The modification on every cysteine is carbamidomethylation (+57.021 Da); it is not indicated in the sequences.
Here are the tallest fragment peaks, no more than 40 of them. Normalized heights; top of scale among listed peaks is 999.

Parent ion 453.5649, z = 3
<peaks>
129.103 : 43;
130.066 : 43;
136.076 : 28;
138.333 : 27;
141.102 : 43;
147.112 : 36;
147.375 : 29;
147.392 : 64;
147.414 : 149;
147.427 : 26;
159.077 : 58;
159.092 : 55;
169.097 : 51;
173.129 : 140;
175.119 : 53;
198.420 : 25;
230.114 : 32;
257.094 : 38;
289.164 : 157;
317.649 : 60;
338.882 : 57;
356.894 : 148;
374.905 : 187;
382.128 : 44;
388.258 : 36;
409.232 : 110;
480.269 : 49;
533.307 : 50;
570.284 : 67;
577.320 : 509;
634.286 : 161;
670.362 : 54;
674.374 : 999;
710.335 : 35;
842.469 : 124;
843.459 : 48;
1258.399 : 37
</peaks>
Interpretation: ASSAAEPAPPAPHR, 99%
Chemical formula: C58H91N19O19
Monoisotopic mass: 1357.6739 Da
Mass error: -0.7 ppm
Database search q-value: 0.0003
From protein: Uncharacterized protein LOC113494469 isoform X1 (LOC113494469, A0A7E5VJV9)
Position in protein: 583-596
Peak annotations: 674.374: y6, 577.320: y5, 289.164: y5++, 842.469: y8, 409.232: y3, 159.077: b2, 175.119: y1, 169.097: PA internal, 480.269: y4, 141.102: PA-CO internal, 230.114: SAA internal

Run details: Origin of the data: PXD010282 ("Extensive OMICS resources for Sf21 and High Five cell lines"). Organisms in this study: Spodoptera frugiperda and Trichoplusia ni. Recorded for this sample: strain: High Five; material: cells; extract: tryptic peptides, high pH reversed-phase prefractionated; method: MaxQuant Andromeda peak list, HCD FTMS. The protease used was trypsin. Fragments with a clear isotope pattern were recalculated as singly charged ions.